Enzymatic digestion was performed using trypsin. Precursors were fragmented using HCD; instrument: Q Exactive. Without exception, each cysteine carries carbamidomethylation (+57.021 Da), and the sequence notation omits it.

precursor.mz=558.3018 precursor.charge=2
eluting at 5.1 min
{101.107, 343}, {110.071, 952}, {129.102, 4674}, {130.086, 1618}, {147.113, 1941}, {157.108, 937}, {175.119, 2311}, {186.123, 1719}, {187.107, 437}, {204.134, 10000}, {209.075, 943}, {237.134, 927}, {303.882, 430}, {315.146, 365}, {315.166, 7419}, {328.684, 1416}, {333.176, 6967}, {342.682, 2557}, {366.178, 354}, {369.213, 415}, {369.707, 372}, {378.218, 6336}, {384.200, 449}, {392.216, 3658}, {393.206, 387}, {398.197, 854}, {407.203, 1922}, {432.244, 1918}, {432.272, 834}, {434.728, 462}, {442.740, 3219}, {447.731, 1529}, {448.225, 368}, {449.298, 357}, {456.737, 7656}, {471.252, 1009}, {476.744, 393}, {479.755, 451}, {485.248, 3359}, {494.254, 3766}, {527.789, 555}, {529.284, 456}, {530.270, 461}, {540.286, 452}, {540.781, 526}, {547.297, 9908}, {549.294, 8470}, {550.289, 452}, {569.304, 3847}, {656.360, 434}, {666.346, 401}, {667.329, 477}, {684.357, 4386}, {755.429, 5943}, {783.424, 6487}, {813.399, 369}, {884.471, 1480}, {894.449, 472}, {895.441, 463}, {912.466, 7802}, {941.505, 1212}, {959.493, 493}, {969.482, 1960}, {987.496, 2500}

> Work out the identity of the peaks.
147.113  y1
204.134  y2
333.176  y3
432.244  y4
569.304  y5
959.493  y8
432.272  b3
547.297  b4
684.357  b5
342.682  b5++
783.424  b6
392.216  b6++
912.466  b7
456.737  b7++
969.482  b8
485.248  b8++
129.102  y1-H2O
130.086  y1-NH3
186.123  y2-H2O
187.107  y2-NH3
315.166  y3-H2O
529.284  b4-H2O
530.270  b4-NH3
666.346  b5-H2O
667.329  b5-NH3
894.449  b7-H2O
895.441  b7-NH3
447.731  b7-H2O++
448.225  b7-NH3++
656.360  a5
755.429  a6
884.471  a7
549.294  prec-H2O++
237.134  int. HV
366.178  int. HVE
101.107  immonium K
110.071  immonium H

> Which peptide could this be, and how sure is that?
RFKDHVEGK - secure

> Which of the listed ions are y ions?
y1, y2, y3, y4, y5 and y8.

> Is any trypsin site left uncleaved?
2, namely after R1 and K3.

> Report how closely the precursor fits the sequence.
Calculated m/z: 558.3014; error: +0.6 ppm.